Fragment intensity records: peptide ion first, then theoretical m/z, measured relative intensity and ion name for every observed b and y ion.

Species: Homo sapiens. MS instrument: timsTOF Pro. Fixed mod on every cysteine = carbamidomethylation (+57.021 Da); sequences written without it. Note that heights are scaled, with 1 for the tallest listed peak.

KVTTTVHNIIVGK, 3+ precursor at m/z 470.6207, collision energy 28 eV
303.203(0.699) = y3
390.740(0.581) = y7(2+)
416.287(0.296) = y4
430.266(0.511) = b4
440.274(0.618) = y8(2+)
441.246(0.516) = b8(2+)
490.798(0.742) = y9(2+)
529.371(0.575) = y5
591.846(0.844) = y11(2+)
630.382(0.376) = b6
632.375(0.538) = b12(2+)
641.380(0.607) = y12(2+)
643.414(0.618) = y6
780.473(1.000) = y7
879.541(0.360) = y8
881.484(0.409) = b8
980.589(0.479) = y9
1081.636(0.371) = y10

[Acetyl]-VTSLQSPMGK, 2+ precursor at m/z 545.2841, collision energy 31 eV
519.260(1.000) = y5
571.309(0.521) = b5
647.318(0.692) = y6
658.341(0.663) = b6
760.402(0.468) = y7
847.434(0.698) = y8

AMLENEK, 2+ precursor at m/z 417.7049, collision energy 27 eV
276.155(0.276) = y2
390.198(0.578) = y3
445.212(0.439) = b4
519.241(0.645) = y4
632.325(1.000) = y5
763.365(0.352) = y6